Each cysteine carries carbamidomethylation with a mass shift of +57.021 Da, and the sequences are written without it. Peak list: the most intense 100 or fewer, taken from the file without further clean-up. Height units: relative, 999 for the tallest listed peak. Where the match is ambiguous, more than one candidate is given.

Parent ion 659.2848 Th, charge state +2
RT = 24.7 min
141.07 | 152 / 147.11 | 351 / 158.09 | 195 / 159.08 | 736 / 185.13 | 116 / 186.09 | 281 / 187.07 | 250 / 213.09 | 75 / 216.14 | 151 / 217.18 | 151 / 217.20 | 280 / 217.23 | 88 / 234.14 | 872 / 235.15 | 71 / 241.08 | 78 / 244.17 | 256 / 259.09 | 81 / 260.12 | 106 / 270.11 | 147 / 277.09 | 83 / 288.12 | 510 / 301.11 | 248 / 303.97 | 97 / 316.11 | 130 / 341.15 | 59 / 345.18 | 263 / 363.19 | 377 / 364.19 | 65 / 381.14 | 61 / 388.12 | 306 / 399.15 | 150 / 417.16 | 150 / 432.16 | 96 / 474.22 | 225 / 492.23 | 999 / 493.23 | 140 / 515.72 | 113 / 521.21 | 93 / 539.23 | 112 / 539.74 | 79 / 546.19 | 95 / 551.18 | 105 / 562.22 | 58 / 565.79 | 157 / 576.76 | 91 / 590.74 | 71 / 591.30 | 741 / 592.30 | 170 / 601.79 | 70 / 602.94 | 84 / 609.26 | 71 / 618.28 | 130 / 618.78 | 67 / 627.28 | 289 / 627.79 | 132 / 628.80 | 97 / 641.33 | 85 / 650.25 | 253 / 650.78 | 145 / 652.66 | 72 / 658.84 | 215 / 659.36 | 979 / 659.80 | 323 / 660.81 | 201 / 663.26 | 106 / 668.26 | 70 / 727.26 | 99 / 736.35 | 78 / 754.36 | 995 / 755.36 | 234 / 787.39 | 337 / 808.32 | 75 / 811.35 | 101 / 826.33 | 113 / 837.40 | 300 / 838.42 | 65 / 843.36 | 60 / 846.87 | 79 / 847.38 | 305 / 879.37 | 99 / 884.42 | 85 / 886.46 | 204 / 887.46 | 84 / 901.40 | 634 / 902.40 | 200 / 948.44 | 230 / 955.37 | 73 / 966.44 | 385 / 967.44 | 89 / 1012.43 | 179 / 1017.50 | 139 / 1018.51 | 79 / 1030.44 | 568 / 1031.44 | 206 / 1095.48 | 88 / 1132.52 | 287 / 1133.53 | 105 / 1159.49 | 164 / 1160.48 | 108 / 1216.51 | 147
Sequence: TGEEM(ox)YVEESK
ID confidence: fairly confident, 90%
Modified residues: oxidation on M5 | Chemical formula: C54H84N12O24S | Theoretical neutral mass: 1316.5442 Da | Error: +8.2 ppm | Bond coverage: 10 of 10 | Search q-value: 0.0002 | Measured neutral mass: 1316.555 Da
Annotated peaks: y1 (147.11), y2 (234.14), y3 (363.19), y4 (492.23), y5 (591.30), y6 (754.36), y7 (901.40), y8 (1030.44), y8^2 (515.72), y9 (1159.49), y10 (1216.51), b2 (159.08), b3 (288.12), b4 (417.16), b6 (727.26), b7 (826.33), b8 (955.37), y2-H2O (216.14), y3-H2O (345.18), y4-H2O (474.22), y6-H2O (736.35), y7-CH4SO (837.40), y8-CH4SO (966.44), y8-H2O (1012.43), b2-H2O (141.07), b3-H2O (270.11), b4-H2O (399.15), b5-H2O (546.19), b6-CH4SO (663.26), b7-H2O (808.32), a3 (260.12), p-CH4SO^2 (627.28), int(GE) (187.07), int(EE-H2O) (241.08), int(EE) (259.09), int(EM(ox)) (277.09), int(GEE) (316.11), y2 iso1 (235.15), y3 iso1 (364.19), y4 iso1 (493.23), y5 iso1 (592.30), p-CH4SO^2 iso1 (627.79), y6 iso1 (755.36), y7 iso1 (902.40), y8-CH4SO iso1 (967.44), y8 iso1 (1031.44), y9 iso1 (1160.48)
Likely interfering peptide: NADMVQSQEAPK, charge 2, m/z 659.31; its peaks: b2 (186.09), y2 (244.17), b3 (301.11), b4 (432.16), y7 (787.39), y8 (886.46), y9 (1017.50)

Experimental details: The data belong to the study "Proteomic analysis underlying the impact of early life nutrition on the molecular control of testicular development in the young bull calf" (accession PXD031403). The analysed material came from Bos taurus. Experimental condition: material: testes parenchyma. Proteolysis: trypsin. The peptide ions were fragmented by HCD; the mass spectrometer was Q Exactive.